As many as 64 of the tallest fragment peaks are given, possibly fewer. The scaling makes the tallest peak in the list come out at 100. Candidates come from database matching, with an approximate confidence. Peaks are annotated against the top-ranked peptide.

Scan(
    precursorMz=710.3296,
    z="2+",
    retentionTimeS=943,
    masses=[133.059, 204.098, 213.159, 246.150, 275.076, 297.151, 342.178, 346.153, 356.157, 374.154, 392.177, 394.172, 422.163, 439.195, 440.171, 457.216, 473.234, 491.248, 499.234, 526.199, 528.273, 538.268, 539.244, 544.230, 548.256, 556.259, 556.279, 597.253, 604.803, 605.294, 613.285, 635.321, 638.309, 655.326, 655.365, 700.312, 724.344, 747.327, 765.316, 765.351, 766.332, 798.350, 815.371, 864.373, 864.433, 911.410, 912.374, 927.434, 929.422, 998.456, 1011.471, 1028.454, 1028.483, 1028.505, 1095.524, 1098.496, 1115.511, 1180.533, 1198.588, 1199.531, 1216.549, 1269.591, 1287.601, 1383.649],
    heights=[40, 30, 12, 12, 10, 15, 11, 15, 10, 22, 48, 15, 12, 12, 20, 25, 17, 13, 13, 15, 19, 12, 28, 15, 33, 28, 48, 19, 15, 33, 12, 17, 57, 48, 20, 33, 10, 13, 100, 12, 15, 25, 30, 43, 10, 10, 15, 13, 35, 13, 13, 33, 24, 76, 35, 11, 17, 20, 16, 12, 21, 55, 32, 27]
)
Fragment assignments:
m/z 133.059: y_1
m/z 204.098: y_2
m/z 342.178: b_4
m/z 392.177: y_4
m/z 439.195: b_5-H2O
m/z 440.171: b_5-NH3
m/z 473.234: y_5-H2O
m/z 491.248: y_5
m/z 538.268: b_6-H2O
m/z 539.244: b_6-NH3
m/z 556.279: b_6
m/z 605.294: y_7
m/z 638.309: b_7-NH3
m/z 765.316: y_8
m/z 798.350: b_8-NH3
m/z 815.371: b_8
m/z 864.373: y_9
m/z 911.410: b_10-H2O
m/z 912.374: b_10-NH3
m/z 929.422: b_10
m/z 1011.471: b_11-NH3
m/z 1028.483: b_11
m/z 1098.496: b_12-NH3
m/z 1115.511: b_12
m/z 1199.531: b_13-NH3
m/z 1216.549: b_13
m/z 1269.591: b_14-H2O
m/z 1287.601: b_14
Peptide: VGNADVVC[Carbamidomethyl]GGVSTAN (prob. 0.99)
Modified residues: carbamidomethylation on C8
Precursor mass error: -0.9 ppm
Peptide ends: one end was not made by the enzyme
Stretches of unproven order: V1-A4, D5-V6

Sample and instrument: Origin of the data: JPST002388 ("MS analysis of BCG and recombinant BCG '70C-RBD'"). Experimental condition: organism: Mycobacterium bovis BCG; medium: Sauton medium; extract: SDS-PAGE gel band, in-gel trypsin digest. Protein digestion was performed with trypsin. The peptides were measured on TripleTOF 5600.